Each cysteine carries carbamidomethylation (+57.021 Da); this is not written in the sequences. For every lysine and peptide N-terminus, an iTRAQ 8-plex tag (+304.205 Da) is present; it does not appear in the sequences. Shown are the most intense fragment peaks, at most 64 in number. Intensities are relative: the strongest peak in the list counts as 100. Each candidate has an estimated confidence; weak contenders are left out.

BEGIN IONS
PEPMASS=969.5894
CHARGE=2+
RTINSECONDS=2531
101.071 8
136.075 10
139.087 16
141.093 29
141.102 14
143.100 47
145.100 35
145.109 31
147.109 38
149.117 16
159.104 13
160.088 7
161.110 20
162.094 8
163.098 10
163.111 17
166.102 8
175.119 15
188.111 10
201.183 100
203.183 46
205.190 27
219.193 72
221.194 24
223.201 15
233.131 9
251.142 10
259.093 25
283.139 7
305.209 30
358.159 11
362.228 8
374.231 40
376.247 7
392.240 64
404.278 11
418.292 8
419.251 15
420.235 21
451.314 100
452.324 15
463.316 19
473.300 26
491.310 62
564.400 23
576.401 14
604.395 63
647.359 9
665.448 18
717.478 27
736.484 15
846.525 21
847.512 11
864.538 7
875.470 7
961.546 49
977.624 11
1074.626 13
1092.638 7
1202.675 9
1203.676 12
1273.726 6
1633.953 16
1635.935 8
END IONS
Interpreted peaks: 101.071 Q immonium, 305.209 cleaved tag, 358.159 internal LED, 392.240 b1, 451.314 y1, 463.316 a2, 473.300 b2-H2O, 491.310 b2, 564.400 y2, 576.401 a3, 604.395 b3, 665.448 y3, 717.478 b4, 736.484 y4, 846.525 b5, 847.512 y5-NH3, 864.538 y5, 961.546 b6, 977.624 y6, 1074.626 b7, 1092.638 y7, 1202.675 b8, 1203.676 y8-H2O, 1273.726 b9
Ranking:
  SVILEDLQATIK (prob. 99%)
Monoisotopic mass: 1937.1659 Da | Matched intensity: 43% | Cleavages seen: 11 of 11 | Source protein: DNA topoisomerase 1 (topA, B0JHS3) | Residues: 600-611 | Taxon: Microcystis aeruginosa | Precursor neutral mass: 1937.164 Da | Order taken from the database: none

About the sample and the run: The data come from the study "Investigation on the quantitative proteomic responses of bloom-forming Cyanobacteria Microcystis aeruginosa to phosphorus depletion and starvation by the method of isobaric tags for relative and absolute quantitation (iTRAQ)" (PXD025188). The sample was prepared from Microcystis aeruginosa. Conditions of this sample: strain: FACHB-905; material: cells; medium: BG-11 with varied phosphorus; time: 7 days; mixed conditions: phosphorus 5.4 mg/L (2 replicates), 0.054 mg/L (3 replicates), 0 mg/L (3 replicates); fraction: SCX fraction 5. The peptides come from proteins digested with trypsin. Measured on Q Exactive HF (HCD).